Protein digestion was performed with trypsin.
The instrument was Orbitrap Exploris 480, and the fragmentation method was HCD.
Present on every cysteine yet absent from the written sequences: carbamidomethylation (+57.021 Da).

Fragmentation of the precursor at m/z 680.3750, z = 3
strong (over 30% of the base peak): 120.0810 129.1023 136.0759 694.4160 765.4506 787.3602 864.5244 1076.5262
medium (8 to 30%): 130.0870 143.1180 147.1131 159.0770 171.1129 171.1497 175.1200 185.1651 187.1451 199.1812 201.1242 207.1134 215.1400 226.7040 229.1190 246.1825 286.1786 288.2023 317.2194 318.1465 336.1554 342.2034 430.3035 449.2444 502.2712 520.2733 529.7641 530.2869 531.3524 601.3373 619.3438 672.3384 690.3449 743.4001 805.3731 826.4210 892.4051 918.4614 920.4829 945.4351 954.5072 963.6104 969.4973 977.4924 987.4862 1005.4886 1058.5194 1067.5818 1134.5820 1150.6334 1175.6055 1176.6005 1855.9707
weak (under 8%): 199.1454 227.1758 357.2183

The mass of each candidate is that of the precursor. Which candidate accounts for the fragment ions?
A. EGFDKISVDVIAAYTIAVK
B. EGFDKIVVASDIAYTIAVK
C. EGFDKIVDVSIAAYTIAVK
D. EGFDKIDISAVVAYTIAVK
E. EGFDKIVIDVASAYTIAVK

D, peptide EGFDKIDISAVVAYTIAVK.

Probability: 0.99
Assignments: y7+ at 765.4506, y8+ at 864.5244, y6+ at 694.4160, F immonium at 120.0810, y1-H2O+ at 129.1023, Y immonium at 136.0759, b10+ at 1076.5262, b7-H2O+ at 787.3602, internal AV-CO at 143.1180, y3+ at 317.2194, y1+ at 147.1131, b10-H2O+ at 1058.5194, y5+ at 531.3524, internal AV at 171.1129, internal IS at 201.1242, y2+ at 246.1825, b8+ at 918.4614, internal VV-CO at 171.1497, y4+ at 430.3035, b7+ at 805.3731, internal AYTI at 449.2444, internal TI at 215.1400, b11+ isotope at 1176.6005, b11+ at 1175.6055, b9+ at 1005.4886, b9-H2O+ at 987.4862, internal ID at 229.1190, internal TI-CO at 187.1451, b6-H2O+ at 672.3384, internal TIA at 286.1786, y1-NH3+ at 130.0870, internal AYT at 336.1554, b6+ at 690.3449, internal IDI at 342.2034, a2+ at 159.0770, b10-H2O++ at 529.7641, a9+ at 977.4924, internal AYT-H2O at 318.1465, internal VV at 199.1454